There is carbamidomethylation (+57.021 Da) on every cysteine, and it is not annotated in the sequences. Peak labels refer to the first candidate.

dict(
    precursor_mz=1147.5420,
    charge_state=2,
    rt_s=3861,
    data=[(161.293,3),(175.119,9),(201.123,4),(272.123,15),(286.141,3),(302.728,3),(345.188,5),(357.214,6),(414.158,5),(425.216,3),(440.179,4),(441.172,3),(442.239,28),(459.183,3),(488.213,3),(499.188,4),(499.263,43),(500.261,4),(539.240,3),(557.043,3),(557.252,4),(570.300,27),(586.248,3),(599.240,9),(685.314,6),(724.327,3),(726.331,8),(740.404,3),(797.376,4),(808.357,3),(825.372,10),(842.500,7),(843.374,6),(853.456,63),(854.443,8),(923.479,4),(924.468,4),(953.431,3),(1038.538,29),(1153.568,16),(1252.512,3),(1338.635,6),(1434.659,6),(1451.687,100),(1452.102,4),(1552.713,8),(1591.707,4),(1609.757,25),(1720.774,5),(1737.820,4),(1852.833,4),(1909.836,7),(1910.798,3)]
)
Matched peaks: 175.119 = y1; 345.188 = y3; 442.239 = y4; 499.263 = y5; 570.300 = y6; 740.404 = y8; 853.456 = y9; 1038.538 = y11; 1153.568 = y12; 1338.635 = y14; 1451.687 = y15; 1552.713 = y16; 1609.757 = y17; 1737.820 = y18; 1909.836 = y20; 272.123 = b3; 557.252 = b6; 685.314 = b7; 843.374 = b9; 1852.833 = b20; 425.216 = y4-NH3; 1434.659 = y15-NH3; 1720.774 = y18-NH3; 539.240 = b6-H2O; 724.327 = b8-H2O; 825.372 = b9-H2O; 286.141 = internal GDI; 599.240 = internal P[+15.9949]GQDGQ
Candidate: VGDIGDQGTP[+15.9949]GQDGQP[+15.9949]GLAGPP[+15.9949]GR
Probability correct: 75%

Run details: Species in the dataset: Caenorhabditis elegans and Homo sapiens. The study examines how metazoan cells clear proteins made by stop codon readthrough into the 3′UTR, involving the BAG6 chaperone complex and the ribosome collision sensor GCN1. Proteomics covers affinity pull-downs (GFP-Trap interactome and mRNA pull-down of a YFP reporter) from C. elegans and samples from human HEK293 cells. Digestion enzyme: trypsin. MS2 spectra: HCD, acquired on Q Exactive HF.